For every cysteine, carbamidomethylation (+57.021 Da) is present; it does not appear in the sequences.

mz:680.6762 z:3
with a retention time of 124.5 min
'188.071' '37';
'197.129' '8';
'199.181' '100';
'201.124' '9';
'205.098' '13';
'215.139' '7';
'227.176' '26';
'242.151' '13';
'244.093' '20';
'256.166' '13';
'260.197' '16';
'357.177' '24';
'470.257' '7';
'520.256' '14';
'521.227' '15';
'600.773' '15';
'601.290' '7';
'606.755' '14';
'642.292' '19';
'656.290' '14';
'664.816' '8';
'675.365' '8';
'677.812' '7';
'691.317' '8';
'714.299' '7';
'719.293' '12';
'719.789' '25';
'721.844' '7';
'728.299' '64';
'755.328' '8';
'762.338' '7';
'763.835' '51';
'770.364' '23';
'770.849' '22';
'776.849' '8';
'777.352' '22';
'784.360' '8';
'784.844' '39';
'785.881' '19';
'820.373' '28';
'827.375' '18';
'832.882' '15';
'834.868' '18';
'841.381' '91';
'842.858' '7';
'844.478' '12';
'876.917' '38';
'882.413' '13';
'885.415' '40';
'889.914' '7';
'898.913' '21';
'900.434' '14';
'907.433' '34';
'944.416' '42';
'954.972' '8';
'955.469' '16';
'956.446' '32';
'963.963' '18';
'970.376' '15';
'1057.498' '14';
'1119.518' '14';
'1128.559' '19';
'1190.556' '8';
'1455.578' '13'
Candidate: unassigned
Neutral mass: 2039.007 Da

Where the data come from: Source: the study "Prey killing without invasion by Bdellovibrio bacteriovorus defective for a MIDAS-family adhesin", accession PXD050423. Sample details: organism: Escherichia coli prey with Bdellovibrio bacteriovorus predator; strain: B. bacteriovorus HD100 Δbd0875 on E. coli S17-1; material: empty bdelloplasts enriched by Percoll gradient; genotype: predator deletion of bd0875 (MIDAS adhesin). The proteins were cleaved with trypsin. Instrument: Q Exactive (fragmentation by HCD).